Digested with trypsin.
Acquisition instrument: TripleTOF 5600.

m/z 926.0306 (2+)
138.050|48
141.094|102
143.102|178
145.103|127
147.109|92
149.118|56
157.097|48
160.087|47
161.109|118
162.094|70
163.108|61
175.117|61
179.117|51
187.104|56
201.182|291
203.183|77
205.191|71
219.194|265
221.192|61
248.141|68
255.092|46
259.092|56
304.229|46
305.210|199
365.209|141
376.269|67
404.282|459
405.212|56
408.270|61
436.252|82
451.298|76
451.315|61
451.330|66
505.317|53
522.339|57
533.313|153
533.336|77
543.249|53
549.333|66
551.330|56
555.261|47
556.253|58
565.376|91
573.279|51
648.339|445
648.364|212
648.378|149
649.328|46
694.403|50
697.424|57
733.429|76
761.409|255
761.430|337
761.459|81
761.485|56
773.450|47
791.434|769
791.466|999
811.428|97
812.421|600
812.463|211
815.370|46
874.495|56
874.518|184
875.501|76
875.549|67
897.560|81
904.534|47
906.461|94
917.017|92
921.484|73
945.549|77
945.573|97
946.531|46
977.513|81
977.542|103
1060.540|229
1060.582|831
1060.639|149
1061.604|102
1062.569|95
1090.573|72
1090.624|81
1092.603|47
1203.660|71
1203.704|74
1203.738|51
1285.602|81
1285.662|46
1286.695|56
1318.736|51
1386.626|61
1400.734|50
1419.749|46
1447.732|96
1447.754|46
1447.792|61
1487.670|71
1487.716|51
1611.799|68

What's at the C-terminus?
Lysine (K).

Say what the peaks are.
451.315 y1 +K(itraq8)
694.403 y3 +EN
791.466 y4 +P
977.513 y6 +AD
1090.624 y7 +L
1203.704 y8 +L
1318.736 y9 +D
1447.754 y10 +E
404.282 b1 +(itraq8)-V
533.313 b2 +E
648.339 b3 +D
761.430 b4 +L
874.518 b5 +L
945.549 b6 +A
1060.582 b7 +D
1286.695 b9 +PE
1400.734 b10 +N
773.450 y4-H2O
917.017 precursor-H2O 2+
305.210 whole tag

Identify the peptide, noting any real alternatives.
(itraq8)-VEDLLADPENK(itraq8) (very strong, 99%)